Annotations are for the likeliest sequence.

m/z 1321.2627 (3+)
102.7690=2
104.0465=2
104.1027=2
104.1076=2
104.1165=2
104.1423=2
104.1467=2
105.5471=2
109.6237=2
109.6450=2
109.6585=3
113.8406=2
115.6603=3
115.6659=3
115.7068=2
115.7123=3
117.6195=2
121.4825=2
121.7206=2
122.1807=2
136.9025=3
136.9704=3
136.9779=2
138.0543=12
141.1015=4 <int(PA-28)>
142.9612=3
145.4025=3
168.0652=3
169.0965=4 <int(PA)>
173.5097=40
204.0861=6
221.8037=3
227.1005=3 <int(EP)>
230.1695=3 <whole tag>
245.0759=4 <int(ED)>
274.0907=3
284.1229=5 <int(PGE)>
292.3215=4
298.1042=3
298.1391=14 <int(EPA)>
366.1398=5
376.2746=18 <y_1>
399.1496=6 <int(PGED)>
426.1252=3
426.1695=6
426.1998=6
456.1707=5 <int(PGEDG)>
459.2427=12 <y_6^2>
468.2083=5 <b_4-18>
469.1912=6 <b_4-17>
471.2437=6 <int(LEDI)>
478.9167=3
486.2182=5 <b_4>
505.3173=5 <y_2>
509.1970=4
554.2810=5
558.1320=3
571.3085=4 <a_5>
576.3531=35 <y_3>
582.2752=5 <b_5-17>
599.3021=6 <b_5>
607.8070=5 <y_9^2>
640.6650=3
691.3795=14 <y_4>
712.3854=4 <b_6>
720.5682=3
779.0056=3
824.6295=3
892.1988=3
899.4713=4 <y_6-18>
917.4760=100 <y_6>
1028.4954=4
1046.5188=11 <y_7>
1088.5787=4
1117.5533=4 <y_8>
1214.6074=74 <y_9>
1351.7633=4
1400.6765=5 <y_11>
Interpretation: QLEDILSTYC(cam)VDNNQGGPGEDGAQGEPAEPEDAEK(tmt)
Confidence: 0.90
Molecular formula: C161[13C]4H254N43[15N]O67S; Calculated mass: 3960.7646 Da; Cleavages seen: 12 of 34; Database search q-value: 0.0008; Protein match: Alpha-taxilin (TXLNA, P40222); Stretches of unproven order: Q1-D4, S7-Q24, G25-E26, P30-E31

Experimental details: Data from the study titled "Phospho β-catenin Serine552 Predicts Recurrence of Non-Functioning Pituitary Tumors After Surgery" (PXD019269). In terms of species, the sample is from Homo sapiens. Peptides were produced with trypsin as the protease. Note that the data were acquired on LTQ Orbitrap with HCD fragmentation.